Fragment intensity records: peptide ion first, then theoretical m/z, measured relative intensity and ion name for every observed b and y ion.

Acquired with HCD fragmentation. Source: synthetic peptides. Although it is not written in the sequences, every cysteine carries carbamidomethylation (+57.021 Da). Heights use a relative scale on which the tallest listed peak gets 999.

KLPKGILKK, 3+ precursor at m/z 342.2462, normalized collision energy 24
(147.11,130) [y1]
(194.65,7) [y3²⁺]
(234.17,26) [b4²⁺]
(242.19,120) [b2]
(251.19,19) [y4²⁺]
(262.68,9) [b5²⁺]
(275.21,55) [y2]
(279.70,144) [y5²⁺]
(319.22,34) [b6²⁺]
(339.24,45) [b3]
(343.75,47) [y6²⁺]
(375.77,12) [b7²⁺]
(388.29,186) [y3]
(392.28,999) [y7²⁺]
(439.81,112) [b8²⁺]
(448.82,513) [y8²⁺]
(467.33,27) [b4]
(501.38,31) [y4]
(524.36,11) [b5]
(558.40,233) [y5]
(637.44,110) [b6]
(686.49,75) [y6]
(750.52,61) [b7]
(783.55,30) [y7]

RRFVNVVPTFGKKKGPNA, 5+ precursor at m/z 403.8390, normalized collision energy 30
(157.11,8) [b2²⁺]
(204.10,8) [y2]
(230.64,11) [b3²⁺]
(280.18,31) [b4²⁺]
(301.15,27) [y3]
(313.21,3) [b2]
(337.20,999) [b5²⁺]
(358.17,29) [y4]
(371.73,9) [y7²⁺]
(382.22,41) [y11³⁺]
(386.73,975) [b6²⁺]
(400.24,37) [y8²⁺]
(415.24,4) [y12³⁺]
(436.27,78) [b7²⁺]
(460.28,3) [b3]
(473.78,143) [y9²⁺]
(486.27,71) [y5]
(524.30,126) [y10²⁺]
(535.32,4) [b9²⁺]
(559.35,6) [b4]
(572.83,599) [y11²⁺]
(614.36,66) [y6]
(622.36,4) [y12²⁺]
(673.39,59) [b5]
(742.46,17) [y7]
(772.46,5) [b6]
(799.48,63) [y8]
(946.55,49) [y9]
(1047.59,19) [y10]

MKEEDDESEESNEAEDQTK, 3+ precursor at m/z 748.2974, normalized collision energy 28
(491.25,285) [y4]
(547.20,166) [b9²⁺]
(611.72,172) [b10²⁺]
(620.29,602) [y5]
(691.33,999) [y6]
(776.78,278) [b13²⁺]
(820.37,474) [y7]
(877.32,271) [b7]
(934.41,339) [y8]
(964.36,190) [b8]
(1021.44,366) [y9]
(1093.40,306) [b9]
(1150.49,210) [y10]
(1222.44,245) [b10]

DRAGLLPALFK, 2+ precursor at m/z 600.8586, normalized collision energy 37
(147.11,596) [y1]
(272.14,47) [b2]
(294.18,696) [y2]
(313.68,41) [b6²⁺]
(343.17,9) [b3]
(362.21,276) [b7²⁺]
(397.73,57) [b8²⁺]
(400.19,12) [b4]
(407.27,114) [y3]
(454.27,8) [b9²⁺]
(478.30,30) [y4]
(513.28,165) [b5]
(543.35,100) [y10²⁺]
(575.36,155) [y5]
(626.36,736) [b6]
(688.44,19) [y6]
(723.41,22) [b7]
(794.45,999) [b8]
(801.52,5) [y7]
(858.54,16) [y8]
(907.54,565) [b9]
(929.58,27) [y9]
(1054.60,99) [b10]

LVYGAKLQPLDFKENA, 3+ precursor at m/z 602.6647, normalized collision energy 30
(213.16,500) [b2]
(333.14,38) [y3]
(461.24,93) [y4]
(467.24,107) [y8²⁺]
(504.28,58) [b5]
(608.30,200) [y5]
(651.86,45) [y11²⁺]
(687.37,47) [y12²⁺]
(715.89,224) [y13²⁺]
(723.33,201) [y6]
(797.42,999) [y14²⁺]
(846.95,66) [y15²⁺]
(873.52,70) [b8]
(933.47,481) [y8]
(1061.53,45) [y9]
(1174.61,67) [y10]

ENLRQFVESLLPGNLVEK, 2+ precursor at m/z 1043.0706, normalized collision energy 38
(147.11,369) [y1]
(244.09,85) [b2]
(276.16,451) [y2]
(357.18,25) [b3]
(375.22,375) [y3]
(488.31,179) [y4]
(513.28,210) [b4]
(535.32,35) [y10²⁺]
(552.28,162) [b9²⁺]
(602.35,66) [y5]
(608.82,29) [b10²⁺]
(641.34,74) [b5]
(659.37,76) [y6]
(742.40,9) [b13²⁺]
(756.43,861) [y7]
(788.40,113) [b6]
(869.51,93) [y8]
(887.47,173) [b7]
(1016.52,293) [b8]
(1103.55,310) [b9]
(1216.63,592) [b10]
(1329.72,999) [b11]
(1483.79,33) [b13]
(1597.83,73) [b14]
(1710.92,9) [b15]

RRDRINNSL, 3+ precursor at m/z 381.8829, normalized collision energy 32
(132.10,554) [y1]
(157.11,91) [b2²⁺]
(214.62,299) [b3²⁺]
(219.13,225) [y2]
(292.67,210) [b4²⁺]
(313.21,77) [b2]
(333.18,50) [y3]
(349.21,208) [b5²⁺]
(406.24,584) [b6²⁺]
(428.24,166) [b3]
(463.26,999) [b7²⁺]
(506.77,99) [b8²⁺]
(716.40,90) [y6]
(831.43,34) [y7]

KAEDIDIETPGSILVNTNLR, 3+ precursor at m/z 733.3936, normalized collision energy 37
(175.12,449) [y1]
(200.14,113) [b2]
(288.20,83) [y2]
(329.18,136) [b3]
(402.25,70) [y3]
(444.21,76) [b4]
(503.29,226) [y4]
(557.29,163) [b5]
(617.34,756) [y5]
(672.32,364) [b6]
(716.40,999) [y6]
(785.40,227) [b7]
(829.49,949) [y7]
(914.45,207) [b8]
(942.57,125) [y8]
(1015.49,311) [b9]
(1029.61,112) [y9]
(1086.63,266) [y10]
(1183.68,315) [y11]

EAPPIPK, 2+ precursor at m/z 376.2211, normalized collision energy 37
(147.11,122) [y1]
(201.09,17) [b2]
(227.65,30) [y4²⁺]
(244.17,999) [y2]
(276.18,94) [y5²⁺]
(298.14,2) [b3]
(357.25,38) [y3]
(454.30,126) [y4]
(551.36,148) [y5]